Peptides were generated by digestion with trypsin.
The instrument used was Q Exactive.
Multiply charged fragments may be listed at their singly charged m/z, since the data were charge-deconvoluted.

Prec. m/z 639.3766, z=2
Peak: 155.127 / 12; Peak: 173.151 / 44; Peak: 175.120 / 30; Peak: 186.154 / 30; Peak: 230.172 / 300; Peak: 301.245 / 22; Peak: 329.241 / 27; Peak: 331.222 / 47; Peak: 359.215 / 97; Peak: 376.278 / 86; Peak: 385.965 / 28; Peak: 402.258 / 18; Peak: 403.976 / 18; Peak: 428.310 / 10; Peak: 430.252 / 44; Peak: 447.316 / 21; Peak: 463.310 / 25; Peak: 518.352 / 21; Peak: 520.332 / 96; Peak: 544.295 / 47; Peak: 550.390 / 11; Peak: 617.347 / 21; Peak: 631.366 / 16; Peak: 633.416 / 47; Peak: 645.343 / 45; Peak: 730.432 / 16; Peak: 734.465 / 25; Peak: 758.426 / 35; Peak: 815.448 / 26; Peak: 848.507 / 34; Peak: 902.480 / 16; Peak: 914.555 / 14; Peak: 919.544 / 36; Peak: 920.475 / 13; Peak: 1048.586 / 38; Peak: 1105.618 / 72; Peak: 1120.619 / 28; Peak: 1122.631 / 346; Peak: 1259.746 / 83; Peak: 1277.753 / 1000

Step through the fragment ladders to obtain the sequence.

Precursor at m/z 639.3766 and 2+, hence neutral mass 1276.739 Da.

For the y series, read from the C-terminus and start from water plus a proton (19.018):
y1 376.278: +357.260 = K(+229.16)
y2 463.310: +87.032 = S
y3 520.332: +57.022 = G
y4 633.416: +113.084 = L/I
y5 734.465: +101.049 = T
y6 848.507: +114.042 = N
y7 919.544: +71.037 = A
Difference between MH+ and the last y ion: 358.20 = E with the terminal +229.16

Reading the b ions from the N-terminus, with a proton (1.007) as the start:
b1 359.215: +358.208 = E with the terminal +229.16
b2 430.252: +71.037 = A
b3 544.295: +114.043 = N
b4 645.343: +101.048 = T
b5 758.426: +113.083 = L/I
b6 815.448: +57.022 = G
b7 902.480: +87.032 = S
The last b ion falls 357.26 short of MH+ minus water, which corresponds to K(+229.16)

The peptide matched here is (tmt)-EANTLGSK(tmt); its mass is calculated as 1276.739 Da. The masses do not tell L from I, so that choice is not read from the ladders.

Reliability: 99%
Peak labels:
230.172 → tag ion
331.222 → a1
359.215 → b1
376.278 → y1
402.258 → a2
430.252 → b2
463.310 → y2
520.332 → y3
544.295 → b3
617.347 → a4
633.416 → y4
645.343 → b4
730.432 → a5
734.465 → y5
758.426 → b5
815.448 → b6
848.507 → y6
902.480 → b7
919.544 → y7
1277.753 → prec